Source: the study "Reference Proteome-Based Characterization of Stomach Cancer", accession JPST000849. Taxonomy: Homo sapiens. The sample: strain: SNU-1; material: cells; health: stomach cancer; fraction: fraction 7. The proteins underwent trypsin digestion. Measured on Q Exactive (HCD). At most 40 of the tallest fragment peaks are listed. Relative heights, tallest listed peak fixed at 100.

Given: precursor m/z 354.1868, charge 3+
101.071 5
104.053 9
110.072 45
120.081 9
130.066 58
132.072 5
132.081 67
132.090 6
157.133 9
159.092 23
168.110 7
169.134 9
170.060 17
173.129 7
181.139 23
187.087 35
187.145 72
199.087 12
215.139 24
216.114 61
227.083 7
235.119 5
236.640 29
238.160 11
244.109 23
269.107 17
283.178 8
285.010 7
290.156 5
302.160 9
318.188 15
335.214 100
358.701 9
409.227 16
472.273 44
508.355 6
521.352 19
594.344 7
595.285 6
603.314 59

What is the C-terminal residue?
That is arginine (R).

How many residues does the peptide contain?
The peptide has 9 residues.

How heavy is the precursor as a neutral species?
The m/z less the proton mass (1.00728), all multiplied by 3, is 1059.539 Da.

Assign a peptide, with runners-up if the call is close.
GWTLMHPGR(+6.02) - confident

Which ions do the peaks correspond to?
immonium M (104.05) | immonium H (110.07) | immonium W (159.09) | y3++ (168.11) | y1 (181.14) | internal TL-CO (187.15) | internal TL (215.14) | a2 (216.11) | internal HP (235.12) | y4++ (236.64) | y2 (238.16) | b2 (244.11) | internal MH (269.11) | y5++ (302.16) | y3-NH3 (318.19) | y3 (335.21) | y6++ (358.70) | y7++ (409.23) | y4 (472.27) | y5 (603.31)

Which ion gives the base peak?
At m/z 335.214 the ion is y3, which denotes the last 3 residues (PGR), charge 1+.

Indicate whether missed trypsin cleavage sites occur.
None were missed.

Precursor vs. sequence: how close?
m/z calculated: 354.1866. Resulting error: +0.6 ppm.